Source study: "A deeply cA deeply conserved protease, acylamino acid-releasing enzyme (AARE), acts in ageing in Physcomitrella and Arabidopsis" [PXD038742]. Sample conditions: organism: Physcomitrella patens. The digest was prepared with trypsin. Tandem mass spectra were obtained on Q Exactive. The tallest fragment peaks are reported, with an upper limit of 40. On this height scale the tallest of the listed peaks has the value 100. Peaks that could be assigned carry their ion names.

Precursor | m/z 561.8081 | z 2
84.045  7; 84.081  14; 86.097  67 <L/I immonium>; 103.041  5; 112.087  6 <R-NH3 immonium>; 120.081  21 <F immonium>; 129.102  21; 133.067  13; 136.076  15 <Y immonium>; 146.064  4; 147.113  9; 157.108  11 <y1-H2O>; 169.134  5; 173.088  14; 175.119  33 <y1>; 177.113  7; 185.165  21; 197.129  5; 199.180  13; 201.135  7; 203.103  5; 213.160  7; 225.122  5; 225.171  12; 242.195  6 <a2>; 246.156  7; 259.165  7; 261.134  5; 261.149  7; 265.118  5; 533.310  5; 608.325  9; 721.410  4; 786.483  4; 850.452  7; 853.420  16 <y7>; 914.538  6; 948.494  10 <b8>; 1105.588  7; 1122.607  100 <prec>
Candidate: RIPYGFVDR
Chance of being right: 0.90
Mods: none
Formula: C52H79N15O13
Theoretical neutral mass: 1121.5982 Da
Precursor mass error: +3.1 ppm
Matched intensity: 53%
Bond coverage: 2 of 8
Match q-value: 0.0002
Measured neutral mass: 1121.602 Da